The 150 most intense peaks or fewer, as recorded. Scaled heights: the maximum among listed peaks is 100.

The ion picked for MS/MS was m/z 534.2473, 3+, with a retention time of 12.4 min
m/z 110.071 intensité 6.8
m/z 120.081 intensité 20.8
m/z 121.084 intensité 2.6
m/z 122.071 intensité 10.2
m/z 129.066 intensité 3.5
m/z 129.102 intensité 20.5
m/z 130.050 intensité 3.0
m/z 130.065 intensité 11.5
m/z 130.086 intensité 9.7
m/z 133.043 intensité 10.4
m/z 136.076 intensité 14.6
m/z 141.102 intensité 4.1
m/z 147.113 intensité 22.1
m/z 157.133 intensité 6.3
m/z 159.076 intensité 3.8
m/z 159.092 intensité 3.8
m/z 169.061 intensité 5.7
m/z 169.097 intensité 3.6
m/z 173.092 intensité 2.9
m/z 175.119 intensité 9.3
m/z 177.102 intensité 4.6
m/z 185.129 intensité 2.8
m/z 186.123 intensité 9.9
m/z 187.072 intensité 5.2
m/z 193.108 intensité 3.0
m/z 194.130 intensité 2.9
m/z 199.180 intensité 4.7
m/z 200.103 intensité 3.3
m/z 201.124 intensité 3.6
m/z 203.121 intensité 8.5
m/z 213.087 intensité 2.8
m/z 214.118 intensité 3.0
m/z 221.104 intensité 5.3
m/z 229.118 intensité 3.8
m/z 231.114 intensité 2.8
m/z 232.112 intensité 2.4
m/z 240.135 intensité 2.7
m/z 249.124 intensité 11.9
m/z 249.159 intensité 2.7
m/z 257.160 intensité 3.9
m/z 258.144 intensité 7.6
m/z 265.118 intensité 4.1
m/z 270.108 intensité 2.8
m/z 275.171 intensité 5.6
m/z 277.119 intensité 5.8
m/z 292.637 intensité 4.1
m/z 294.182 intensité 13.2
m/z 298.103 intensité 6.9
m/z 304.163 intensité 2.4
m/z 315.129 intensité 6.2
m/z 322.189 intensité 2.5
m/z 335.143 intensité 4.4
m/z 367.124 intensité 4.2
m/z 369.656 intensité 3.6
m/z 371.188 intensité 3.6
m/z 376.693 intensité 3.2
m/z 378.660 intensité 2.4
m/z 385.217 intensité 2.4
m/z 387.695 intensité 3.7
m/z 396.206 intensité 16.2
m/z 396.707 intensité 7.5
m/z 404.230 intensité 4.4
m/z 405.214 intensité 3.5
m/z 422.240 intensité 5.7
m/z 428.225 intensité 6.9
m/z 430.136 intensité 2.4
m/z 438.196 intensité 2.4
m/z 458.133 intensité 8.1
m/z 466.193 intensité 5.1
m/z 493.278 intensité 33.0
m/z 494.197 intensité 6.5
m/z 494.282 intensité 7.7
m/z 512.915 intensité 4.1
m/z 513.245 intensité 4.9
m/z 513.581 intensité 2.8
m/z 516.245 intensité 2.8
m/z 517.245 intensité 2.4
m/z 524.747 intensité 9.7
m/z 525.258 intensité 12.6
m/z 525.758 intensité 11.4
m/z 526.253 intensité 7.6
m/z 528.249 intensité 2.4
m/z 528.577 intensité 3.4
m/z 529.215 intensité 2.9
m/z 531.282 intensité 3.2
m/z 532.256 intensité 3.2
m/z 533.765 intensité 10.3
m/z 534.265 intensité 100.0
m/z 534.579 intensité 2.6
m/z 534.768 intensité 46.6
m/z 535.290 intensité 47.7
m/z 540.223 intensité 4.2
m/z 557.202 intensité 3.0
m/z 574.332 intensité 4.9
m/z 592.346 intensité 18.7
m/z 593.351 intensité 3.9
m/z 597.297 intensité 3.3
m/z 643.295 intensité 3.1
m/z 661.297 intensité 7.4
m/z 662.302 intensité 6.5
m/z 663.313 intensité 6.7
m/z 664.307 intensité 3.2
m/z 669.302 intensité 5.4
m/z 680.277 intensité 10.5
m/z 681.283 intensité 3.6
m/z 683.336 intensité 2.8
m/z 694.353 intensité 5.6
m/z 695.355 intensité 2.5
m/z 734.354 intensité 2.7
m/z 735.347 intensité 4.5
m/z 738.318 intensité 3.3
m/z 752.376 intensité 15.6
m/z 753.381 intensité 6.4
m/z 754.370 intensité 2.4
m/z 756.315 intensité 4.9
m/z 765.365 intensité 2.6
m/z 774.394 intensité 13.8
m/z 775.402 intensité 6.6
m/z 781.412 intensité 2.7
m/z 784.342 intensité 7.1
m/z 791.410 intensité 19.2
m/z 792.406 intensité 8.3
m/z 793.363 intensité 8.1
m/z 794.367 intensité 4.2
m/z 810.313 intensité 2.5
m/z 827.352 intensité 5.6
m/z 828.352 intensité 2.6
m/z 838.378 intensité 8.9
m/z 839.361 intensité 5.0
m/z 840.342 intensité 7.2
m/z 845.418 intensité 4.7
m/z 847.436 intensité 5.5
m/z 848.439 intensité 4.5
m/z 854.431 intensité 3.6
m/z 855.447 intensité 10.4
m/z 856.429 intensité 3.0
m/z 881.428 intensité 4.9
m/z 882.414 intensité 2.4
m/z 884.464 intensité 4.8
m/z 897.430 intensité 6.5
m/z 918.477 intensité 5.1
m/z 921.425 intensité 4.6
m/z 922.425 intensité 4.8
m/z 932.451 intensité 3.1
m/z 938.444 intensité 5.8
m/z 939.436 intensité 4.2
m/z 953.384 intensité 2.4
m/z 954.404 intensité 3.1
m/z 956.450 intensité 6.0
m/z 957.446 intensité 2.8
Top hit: VDTHIHAASC[+57.0215]M[+15.9949]SQK
Probability correct: 0.90
Lower-ranked matches: none found
Modified residues: carbamidomethylation on C10 and oxidation on M11
Formula: C64H105N21O23S2
Calculated mass: 1599.7134 Da
Error: +4.2 ppm
Precursor neutral mass: 1599.720 Da
Residues the ladder does not order: V1-T3, H4-A7, C10-S12
Peak labels: 147.113 y1; 129.102 y1-H2O; 774.394 b7; 133.043 Imm-C(cam); 130.086 y1-NH3; 258.144 y2-NH3; 110.071 Imm-H; 775.402 b7 iso1; 275.171 y2; 827.352 y7; 756.315 y6; 513.245 precursor-CH4SO^3 iso1; 845.418 b8; 335.143 y5^2; 512.915 precursor-CH4SO^3; 257.160 y2-H2O; 387.695 b7^2; 369.656 y6-H2O^2; 528.577 precursor-NH3^3; 643.295 y11^2; 932.451 b9; 173.092 y3-NH3^2; 513.581 precursor-CH4SO^3 iso2; 828.352 y7 iso1; 810.313 y7-NH3; 378.660 y6^2; 528.249 precursor-H2O^3

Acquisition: The sample comes from Scophthalmus maximus. Sample conditions: material: liver lipid droplets; time: 48 hours post-injection; treatment: PBS injection (control). Proteolysis was carried out with trypsin. Fragment spectra were generated by HCD and measured on Q Exactive HF.